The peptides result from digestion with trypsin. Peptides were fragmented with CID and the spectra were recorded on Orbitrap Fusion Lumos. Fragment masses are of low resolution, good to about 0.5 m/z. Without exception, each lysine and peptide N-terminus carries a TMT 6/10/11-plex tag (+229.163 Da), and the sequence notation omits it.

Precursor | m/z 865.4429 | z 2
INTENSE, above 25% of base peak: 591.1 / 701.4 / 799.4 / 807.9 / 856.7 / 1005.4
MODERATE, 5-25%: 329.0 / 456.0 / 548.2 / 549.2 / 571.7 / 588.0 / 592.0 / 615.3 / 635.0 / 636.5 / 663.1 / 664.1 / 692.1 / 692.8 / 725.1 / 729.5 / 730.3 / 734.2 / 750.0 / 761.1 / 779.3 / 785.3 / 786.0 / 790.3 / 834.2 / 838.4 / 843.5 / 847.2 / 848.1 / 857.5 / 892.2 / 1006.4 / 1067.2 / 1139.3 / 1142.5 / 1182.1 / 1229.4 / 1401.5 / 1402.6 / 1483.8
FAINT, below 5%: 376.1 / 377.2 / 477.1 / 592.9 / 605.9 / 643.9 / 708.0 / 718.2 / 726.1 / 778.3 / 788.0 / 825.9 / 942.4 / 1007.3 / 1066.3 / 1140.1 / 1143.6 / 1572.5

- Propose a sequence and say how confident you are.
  {"FVDGLMIHSGDPVN": "secure"}

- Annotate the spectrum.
  - y3, 329.0
- b1, 377.2
- b8(2+), 571.7
- y6, 588.0
- b3, 591.1
- b3 M+1, 592.0
- b9(2+), 615.3
- b11(2+), 701.4
- y7-17, 708.0
- y7, 725.1
- b12(2+), 750.0
- b5, 761.1
- b13(2+), 799.4
- y8, 838.4
- p-18(2+), 856.7
- b6, 892.2
- b7, 1005.4
- b7 M+1, 1006.4
- y11, 1139.3
- y11 M+1, 1140.1
- b8, 1142.5
- b8 M+1, 1143.6
- b9, 1229.4
- b11, 1401.5
- b11 M+1, 1402.6

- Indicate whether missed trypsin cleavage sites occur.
  The peptide contains none.

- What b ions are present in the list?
  b1, b3, b5, b6, b7, b8, b9, b11, b12 and b13.